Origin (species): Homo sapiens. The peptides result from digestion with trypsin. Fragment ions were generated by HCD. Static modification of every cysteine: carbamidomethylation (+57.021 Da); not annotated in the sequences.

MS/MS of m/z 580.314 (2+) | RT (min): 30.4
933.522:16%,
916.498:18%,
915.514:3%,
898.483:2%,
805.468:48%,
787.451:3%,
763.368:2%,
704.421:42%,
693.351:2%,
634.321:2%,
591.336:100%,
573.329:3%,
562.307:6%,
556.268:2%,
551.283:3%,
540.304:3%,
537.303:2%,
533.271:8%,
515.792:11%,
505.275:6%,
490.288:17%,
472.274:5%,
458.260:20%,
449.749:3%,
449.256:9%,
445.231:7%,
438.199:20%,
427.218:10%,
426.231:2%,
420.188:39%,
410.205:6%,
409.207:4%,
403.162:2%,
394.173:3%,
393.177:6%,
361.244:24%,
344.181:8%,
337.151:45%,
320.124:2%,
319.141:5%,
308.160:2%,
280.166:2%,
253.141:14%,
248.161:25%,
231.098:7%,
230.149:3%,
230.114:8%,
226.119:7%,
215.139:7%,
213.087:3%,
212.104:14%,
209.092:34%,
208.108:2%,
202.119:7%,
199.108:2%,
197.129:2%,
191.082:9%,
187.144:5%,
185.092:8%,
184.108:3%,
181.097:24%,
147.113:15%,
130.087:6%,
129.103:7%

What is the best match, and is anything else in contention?
EPQTITQ[+0.9840]LTK
Chance of being right: 99%

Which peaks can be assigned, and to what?
129.10 -> y1-18; 130.09 -> y1-17; 147.11 -> y1; 187.14 -> internal-TI-28; 197.13 -> internal-TI-18; 199.11 -> a2; 202.12 -> internal-QT-28; 209.09 -> b2-18; 212.10 -> internal-QT-18; 213.09 -> internal-TQ[+0.9840]-18; 215.14 -> internal-TI; 226.12 -> internal-PQ; 230.11 -> internal-QT; 230.15 -> y2-18; 231.10 -> internal-TQ[+0.9840]; 248.16 -> y2; 337.15 -> b3-18; 344.18 -> internal-ITQ[+0.9840]; 361.24 -> y3; 438.20 -> b4-18; 445.23 -> internal-TITQ[+0.9840]; 458.26 -> y8-18^2; 472.27 -> y4-18; 490.29 -> y4; 515.79 -> y9^2; 551.28 -> b5-18; 573.33 -> y5-18; 591.34 -> y5; 704.42 -> y6; 787.45 -> y7-18; 805.47 -> y7; 915.51 -> y8-18; 916.50 -> y8-17; 933.52 -> y8